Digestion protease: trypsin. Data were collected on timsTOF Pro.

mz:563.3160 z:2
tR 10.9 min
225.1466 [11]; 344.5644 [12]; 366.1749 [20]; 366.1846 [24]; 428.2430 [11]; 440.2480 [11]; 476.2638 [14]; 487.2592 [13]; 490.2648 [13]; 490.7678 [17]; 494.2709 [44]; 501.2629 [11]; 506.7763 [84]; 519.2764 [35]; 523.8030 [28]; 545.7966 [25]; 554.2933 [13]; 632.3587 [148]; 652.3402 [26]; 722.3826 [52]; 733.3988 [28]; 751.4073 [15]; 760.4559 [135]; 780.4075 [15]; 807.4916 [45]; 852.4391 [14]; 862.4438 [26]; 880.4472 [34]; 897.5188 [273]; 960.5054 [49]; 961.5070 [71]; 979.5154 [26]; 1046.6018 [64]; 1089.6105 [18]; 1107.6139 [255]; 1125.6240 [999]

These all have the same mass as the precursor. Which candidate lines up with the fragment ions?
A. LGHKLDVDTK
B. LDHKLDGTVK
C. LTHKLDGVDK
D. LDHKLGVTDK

B, namely LDHKLDGTVK. b and y ions with a match: 3 for A, 11 for B, 3 for C and 9 for D.

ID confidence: 0.99
Interpreted peaks:
  519.2764 y5
  632.3587 y6
  760.4559 y7
  897.5188 y8
  506.7763 y9^2
  366.1749 b3
  494.2709 b4
  722.3826 b6
  880.4472 b8
  979.5154 b9
  490.2648 b9^2
  501.2629 y5-H2O
  440.2480 y8-H2O^2
  476.2638 b4-H2O
  862.4438 b8-H2O
  961.5070 b9-H2O
  1125.6240 parent